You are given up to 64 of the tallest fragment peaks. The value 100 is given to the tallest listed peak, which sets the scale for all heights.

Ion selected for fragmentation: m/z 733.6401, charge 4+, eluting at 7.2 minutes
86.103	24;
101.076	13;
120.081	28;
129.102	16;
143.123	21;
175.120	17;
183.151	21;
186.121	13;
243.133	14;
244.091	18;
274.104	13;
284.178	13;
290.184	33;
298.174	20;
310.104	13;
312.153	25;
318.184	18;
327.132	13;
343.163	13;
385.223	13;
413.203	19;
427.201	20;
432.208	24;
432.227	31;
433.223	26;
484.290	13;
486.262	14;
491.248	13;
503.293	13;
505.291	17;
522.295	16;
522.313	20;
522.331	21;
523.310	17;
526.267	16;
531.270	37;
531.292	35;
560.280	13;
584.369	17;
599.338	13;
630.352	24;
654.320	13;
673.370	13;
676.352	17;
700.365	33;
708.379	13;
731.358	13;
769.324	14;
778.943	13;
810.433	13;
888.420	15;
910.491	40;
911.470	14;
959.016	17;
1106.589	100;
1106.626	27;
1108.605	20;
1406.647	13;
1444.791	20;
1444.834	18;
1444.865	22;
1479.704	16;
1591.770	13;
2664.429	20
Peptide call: [Carbamidomethyl]-IFNVVGESIDNLEPLKPSLTWPIHR
P(correct): 0.40
Measured neutral mass: 2930.531 Da
Assigned peaks: y(1) = 175.120, y(4) = 522.313, y(8)(2+) = 505.291, y(9) = 1106.626, y(12) = 1444.834, b(2) = 318.184, b(3) = 432.227, b(4) = 531.292, b(5) = 630.352, y(13)-17(2+) = 778.943, a(2) = 290.184, internal GES = 274.104, internal IDN = 343.163, imm F = 120.081

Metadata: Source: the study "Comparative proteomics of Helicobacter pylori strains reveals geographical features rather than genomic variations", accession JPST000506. Recorded for this sample: organism: Helicobacter pylori. The digestion used trypsin.